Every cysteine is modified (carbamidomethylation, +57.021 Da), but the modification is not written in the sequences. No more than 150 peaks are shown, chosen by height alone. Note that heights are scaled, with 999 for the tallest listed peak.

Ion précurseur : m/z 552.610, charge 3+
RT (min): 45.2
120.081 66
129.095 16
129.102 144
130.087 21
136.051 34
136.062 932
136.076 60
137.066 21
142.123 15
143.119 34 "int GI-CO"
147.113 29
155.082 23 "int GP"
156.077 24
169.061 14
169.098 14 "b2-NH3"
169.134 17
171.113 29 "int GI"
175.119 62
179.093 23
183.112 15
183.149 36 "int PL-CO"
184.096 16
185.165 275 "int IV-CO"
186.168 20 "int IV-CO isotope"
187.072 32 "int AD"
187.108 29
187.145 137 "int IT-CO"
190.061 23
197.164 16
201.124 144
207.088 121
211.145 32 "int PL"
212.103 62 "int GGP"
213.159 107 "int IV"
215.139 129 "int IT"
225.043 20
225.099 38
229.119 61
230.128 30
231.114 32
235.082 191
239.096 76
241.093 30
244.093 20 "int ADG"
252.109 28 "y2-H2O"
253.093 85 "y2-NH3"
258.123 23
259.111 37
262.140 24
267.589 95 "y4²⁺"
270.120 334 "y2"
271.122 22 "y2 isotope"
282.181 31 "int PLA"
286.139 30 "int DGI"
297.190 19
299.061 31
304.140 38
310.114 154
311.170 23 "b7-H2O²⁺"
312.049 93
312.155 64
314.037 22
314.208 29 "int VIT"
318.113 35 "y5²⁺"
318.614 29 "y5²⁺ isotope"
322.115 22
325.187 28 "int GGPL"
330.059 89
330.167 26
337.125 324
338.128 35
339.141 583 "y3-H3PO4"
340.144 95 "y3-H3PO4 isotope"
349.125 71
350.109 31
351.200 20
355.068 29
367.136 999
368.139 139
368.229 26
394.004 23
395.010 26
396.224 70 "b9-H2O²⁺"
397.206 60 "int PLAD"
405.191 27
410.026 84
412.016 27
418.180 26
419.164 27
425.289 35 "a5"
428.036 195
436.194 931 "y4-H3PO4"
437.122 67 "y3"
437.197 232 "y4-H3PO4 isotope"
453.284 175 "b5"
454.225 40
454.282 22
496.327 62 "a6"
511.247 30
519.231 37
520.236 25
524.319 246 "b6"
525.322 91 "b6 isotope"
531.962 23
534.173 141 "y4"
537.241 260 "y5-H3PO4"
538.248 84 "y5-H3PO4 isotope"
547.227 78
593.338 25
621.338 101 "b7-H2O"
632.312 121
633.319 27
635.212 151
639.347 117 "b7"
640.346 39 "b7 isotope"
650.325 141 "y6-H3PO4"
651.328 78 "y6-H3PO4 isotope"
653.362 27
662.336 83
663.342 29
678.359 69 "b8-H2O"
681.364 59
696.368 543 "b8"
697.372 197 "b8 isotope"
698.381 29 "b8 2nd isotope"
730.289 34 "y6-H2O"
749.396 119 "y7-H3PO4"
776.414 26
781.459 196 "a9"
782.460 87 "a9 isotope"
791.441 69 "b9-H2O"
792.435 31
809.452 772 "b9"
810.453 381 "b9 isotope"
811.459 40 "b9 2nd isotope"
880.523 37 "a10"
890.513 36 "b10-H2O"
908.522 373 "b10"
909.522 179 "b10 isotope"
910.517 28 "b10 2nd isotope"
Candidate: KGGPLADGIVITPS[+79.9663]HN (very high, 99%)
Calculated mass: 1654.8080 Da; Backbone bonds with an ion: 10 of 15; Termini: one end was not made by the enzyme; Stretches of unproven order: K1-L5, H15-N16

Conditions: Organism(s): Klebsiella pneumoniae. Conditions of this sample: extract: phosphopeptide enrichment. Protein digestion was performed with trypsin. The instrument used was TripleTOF 5600.